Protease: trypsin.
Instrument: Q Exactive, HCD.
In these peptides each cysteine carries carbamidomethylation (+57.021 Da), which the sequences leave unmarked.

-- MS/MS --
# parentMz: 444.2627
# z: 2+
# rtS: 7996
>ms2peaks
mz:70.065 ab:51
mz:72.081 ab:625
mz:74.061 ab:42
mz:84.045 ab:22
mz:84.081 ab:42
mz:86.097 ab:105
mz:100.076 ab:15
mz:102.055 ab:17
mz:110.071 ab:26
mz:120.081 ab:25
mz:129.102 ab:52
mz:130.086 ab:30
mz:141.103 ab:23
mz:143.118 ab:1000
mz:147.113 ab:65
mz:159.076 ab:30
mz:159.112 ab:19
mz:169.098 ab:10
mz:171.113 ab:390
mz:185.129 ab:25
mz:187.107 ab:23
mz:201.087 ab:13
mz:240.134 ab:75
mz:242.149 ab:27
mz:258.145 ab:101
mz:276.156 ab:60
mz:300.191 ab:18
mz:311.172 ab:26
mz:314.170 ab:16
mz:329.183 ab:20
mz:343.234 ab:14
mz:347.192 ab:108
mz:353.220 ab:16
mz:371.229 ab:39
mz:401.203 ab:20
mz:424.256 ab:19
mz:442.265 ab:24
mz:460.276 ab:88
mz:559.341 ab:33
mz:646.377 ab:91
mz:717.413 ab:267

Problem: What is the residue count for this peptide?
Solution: 9 residues in total.

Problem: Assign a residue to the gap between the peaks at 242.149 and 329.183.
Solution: Here the gap is 87.034, a match for serine (S) with its residue mass of 87.032.

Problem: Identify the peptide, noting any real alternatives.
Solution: AVASVLAEK (99%)

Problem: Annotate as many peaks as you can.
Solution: 72.081 (immonium V), 84.045 (immonium E-H2O), 84.081 (immonium K-NH3), 86.097 (immonium L/I), 102.055 (immonium E), 129.102 (y1-H2O), 130.086 (y1-NH3), 143.118 (a2), 147.113 (y1), 159.076 (internal AS), 159.112 (internal SV-CO), 169.098 (internal SV-H2O), 171.113 (b2), 185.129 (internal LA), 187.107 (internal SV), 201.087 (internal AE), 242.149 (b3), 258.145 (y2-H2O), 276.156 (y2), 300.191 (internal SVL), 311.172 (b4-H2O), 314.170 (internal LAE), 329.183 (b4), 347.192 (y3), 371.229 (internal ASVL), 442.265 (y4-H2O), 460.276 (y4), 559.341 (y5), 646.377 (y6), 717.413 (y7)

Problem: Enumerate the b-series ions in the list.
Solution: b2, b3 and b4.